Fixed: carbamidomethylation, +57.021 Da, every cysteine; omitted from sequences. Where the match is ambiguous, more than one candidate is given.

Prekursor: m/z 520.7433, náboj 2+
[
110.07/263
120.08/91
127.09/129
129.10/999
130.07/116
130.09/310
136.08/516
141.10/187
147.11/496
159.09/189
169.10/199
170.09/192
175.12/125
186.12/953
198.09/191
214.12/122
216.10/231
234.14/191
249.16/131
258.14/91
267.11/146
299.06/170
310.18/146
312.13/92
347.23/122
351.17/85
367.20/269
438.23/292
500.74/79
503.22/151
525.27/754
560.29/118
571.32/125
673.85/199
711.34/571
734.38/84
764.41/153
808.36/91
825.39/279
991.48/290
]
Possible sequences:
1. GGTNWSAGYK, probability 99%
Mods: none
Formula: C46H65N13O15
Calculated monoisotopic mass: 1039.4723 Da
Error: -0.3 ppm
Cleavages seen: 7 of 9
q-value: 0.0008
Precursor neutral mass: 1039.472 Da
Fragment assignments:
- 129.10: y1-18
- 130.09: y1-17
- 136.08: Y immonium
- 147.11: y1
- 159.09: W immonium
- 198.09: b3-18
- 216.10: b3
- 310.18: y2
- 312.13: b4-18
- 367.20: y3
- 438.23: y4
- 525.27: y5
- 711.34: y6
- 808.36: y7-17
- 825.39: y7

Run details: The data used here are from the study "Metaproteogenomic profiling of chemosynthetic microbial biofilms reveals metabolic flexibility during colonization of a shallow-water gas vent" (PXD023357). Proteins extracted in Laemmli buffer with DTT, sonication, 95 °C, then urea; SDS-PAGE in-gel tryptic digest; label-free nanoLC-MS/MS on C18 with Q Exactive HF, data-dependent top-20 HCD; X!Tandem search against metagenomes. Recorded for this sample: organism: microbial mat metagenome (Epsilon- and Gammaproteobacteria); material: filamentous microbial biofilm; setting: shallow-water marine gas vent, about 3 m depth; extract: total protein, Laemmli buffer and urea, in-gel trypsin digest; method: label-free nanoLC-MS/MS, C18, Q Exactive HF, data-dependent acquisition. Digestion protease: trypsin.